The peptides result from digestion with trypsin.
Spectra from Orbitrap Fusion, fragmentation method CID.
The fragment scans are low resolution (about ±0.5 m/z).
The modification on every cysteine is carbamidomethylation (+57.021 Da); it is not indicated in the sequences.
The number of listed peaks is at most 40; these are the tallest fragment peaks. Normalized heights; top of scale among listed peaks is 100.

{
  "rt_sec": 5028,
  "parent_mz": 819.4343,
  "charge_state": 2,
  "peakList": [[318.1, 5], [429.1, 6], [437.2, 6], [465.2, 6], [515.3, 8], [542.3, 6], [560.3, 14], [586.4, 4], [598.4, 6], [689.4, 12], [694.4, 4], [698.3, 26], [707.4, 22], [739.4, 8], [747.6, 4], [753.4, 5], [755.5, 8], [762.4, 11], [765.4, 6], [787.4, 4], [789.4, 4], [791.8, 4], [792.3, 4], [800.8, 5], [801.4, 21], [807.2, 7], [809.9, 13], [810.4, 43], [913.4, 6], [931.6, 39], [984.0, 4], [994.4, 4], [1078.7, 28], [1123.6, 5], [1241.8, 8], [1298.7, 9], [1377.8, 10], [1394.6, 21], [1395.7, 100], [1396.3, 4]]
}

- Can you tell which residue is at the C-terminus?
  Lysine, K.

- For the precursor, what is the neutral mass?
  Computed: 1636.854 Da. Method: (m/z − 1.00728) × 2.

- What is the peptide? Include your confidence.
  GGKPGYFPTFALGTPK
Posterior probability: 99%

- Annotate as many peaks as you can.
  515.3 y5, 586.4 y6, 931.6 y9, 1078.7 y10, 1241.8 y11, 1298.7 y12, 1395.7 y13, 762.4 y14++, 560.3 b6, 707.4 b7, 1123.6 b11, 1394.6 b14, 542.3 b6-H2O, 689.4 b7-H2O, 787.4 b8-NH3, 698.3 y13++ or b14++, 1377.8 b14-NH3 or y13-H2O, 810.4 precursor-H2O++

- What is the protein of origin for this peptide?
  Uncharacterized protein (AB1Y20_023070, A0AB34JC28), residues 161 to 176.

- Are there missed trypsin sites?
  No, none.

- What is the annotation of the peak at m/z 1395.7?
  The peak at m/z 1395.7 is assigned to y13, which represents the last 13 residues (PGYFPTFALGTPK), charge 1+.